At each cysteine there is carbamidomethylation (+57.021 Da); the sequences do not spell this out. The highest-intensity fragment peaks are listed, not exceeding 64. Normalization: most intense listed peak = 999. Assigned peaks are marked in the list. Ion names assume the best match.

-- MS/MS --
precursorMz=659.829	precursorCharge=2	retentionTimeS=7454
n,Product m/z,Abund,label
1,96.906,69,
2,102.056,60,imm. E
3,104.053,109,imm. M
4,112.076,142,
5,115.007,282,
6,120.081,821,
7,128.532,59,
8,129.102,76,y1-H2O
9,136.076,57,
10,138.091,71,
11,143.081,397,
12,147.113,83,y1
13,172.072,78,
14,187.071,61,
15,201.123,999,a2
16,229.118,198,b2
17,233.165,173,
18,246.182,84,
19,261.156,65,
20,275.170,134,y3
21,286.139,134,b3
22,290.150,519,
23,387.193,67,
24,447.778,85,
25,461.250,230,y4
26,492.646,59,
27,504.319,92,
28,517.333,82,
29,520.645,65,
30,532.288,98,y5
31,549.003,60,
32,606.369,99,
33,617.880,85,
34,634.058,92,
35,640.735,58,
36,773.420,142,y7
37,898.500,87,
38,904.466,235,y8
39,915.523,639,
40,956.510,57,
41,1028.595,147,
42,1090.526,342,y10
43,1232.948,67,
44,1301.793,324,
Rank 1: DLGEMLQAWGAK
Reliability: very strong, 99%
Also possible: none
Elemental formula: C58H91N15O18S; Intensity explained: 36%; Backbone bonds with an ion: 8 of 11; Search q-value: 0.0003; Source protein: Coiled-coil domain-containing protein 22 (Ccdc22, P86182); Residues: 271-282; Observed mass: 1317.643 Da

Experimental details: The specimen is from Rattus norvegicus. The digesting enzyme was trypsin. Note that the instrument was Q Exactive.